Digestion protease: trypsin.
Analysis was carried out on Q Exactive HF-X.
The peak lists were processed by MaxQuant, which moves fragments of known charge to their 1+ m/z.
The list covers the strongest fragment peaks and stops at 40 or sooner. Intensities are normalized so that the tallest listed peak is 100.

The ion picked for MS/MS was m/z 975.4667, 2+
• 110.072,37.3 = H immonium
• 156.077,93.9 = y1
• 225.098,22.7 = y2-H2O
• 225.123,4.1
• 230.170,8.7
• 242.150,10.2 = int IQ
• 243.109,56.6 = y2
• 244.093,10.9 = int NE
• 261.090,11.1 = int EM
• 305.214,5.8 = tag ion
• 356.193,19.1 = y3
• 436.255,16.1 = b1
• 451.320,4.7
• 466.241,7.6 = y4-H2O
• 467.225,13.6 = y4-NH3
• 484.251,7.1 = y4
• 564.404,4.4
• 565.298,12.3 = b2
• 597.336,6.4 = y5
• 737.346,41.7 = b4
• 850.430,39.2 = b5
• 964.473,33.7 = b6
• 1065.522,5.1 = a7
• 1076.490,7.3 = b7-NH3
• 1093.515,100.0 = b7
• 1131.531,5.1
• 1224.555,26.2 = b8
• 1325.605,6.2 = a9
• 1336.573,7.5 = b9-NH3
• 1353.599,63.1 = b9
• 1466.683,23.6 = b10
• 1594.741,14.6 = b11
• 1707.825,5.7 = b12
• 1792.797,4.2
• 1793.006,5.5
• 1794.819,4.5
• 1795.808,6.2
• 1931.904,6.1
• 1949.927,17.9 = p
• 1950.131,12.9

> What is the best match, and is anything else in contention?
(+304.21)-MEGDLNEMEIQLSH
Chance of being right: 0.99

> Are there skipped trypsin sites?
No missed sites.

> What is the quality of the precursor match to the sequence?
The calculated m/z is 975.4670, so the error is -0.3 ppm.

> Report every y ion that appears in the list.
y1, y2, y3, y4 and y5.

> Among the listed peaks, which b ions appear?
b1, b2, b4, b5, b6, b7, b8, b9, b10, b11 and b12.